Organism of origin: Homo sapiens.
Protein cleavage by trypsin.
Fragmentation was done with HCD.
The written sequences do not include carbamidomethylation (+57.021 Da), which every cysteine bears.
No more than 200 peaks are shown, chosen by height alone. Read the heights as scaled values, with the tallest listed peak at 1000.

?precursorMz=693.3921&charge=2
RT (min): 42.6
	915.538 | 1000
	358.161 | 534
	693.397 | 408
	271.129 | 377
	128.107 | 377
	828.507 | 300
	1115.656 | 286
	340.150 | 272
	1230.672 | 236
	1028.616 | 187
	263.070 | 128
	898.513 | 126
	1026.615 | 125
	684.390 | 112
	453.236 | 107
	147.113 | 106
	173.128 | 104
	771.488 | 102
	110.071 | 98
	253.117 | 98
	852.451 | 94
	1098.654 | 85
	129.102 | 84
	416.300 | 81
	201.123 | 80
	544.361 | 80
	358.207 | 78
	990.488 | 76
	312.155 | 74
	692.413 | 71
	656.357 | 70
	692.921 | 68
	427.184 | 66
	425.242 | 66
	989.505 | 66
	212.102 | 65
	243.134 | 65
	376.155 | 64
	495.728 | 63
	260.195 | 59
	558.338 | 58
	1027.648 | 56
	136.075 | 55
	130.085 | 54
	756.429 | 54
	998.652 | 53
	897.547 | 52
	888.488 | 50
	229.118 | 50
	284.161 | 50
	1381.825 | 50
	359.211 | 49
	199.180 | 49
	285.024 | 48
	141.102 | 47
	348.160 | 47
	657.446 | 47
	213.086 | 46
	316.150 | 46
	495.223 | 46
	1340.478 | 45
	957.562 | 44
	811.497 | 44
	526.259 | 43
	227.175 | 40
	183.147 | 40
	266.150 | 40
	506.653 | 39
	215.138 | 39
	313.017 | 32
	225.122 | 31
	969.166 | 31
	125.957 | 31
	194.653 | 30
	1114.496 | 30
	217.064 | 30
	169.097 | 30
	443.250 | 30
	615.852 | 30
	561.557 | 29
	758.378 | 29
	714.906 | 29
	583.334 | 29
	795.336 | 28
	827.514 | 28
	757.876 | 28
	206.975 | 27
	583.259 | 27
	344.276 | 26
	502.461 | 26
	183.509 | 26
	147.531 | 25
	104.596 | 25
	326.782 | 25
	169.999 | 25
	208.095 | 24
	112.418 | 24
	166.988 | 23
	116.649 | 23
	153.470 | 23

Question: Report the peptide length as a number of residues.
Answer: Residues: 12.

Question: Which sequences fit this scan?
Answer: [Acetyl]-LDSISGNLQRIK (confidence 0.99)

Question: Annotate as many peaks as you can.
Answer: [(915.538, "y8+"), (358.161, "b3+"), (693.397, "precursor++"), (271.129, "b2+"), (128.107, "a1+"), (828.507, "y7+"), (1115.656, "y10+"), (340.150, "b3-H2O+"), (1230.672, "y11+"), (1028.616, "y9+"), (898.513, "y8-NH3+"), (684.390, "precursor-H2O++"), (453.236, "b4-H2O+"), (147.113, "y1+"), (173.128, "internal SI-CO"), (771.488, "y6+"), (253.117, "b2-H2O+"), (129.102, "y1-H2O+"), (416.300, "y3+"), (201.123, "internal SI"), (544.361, "y4+"), (243.134, "a2+"), (260.195, "y2+"), (558.338, "y10++"), (130.085, "y1-NH3+"), (657.446, "y5+"), (316.150, "internal DSI"), (615.852, "y11++")]

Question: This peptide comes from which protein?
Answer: EMILIN-2 (EMILIN2, Q9BXX0), residues 716 to 727.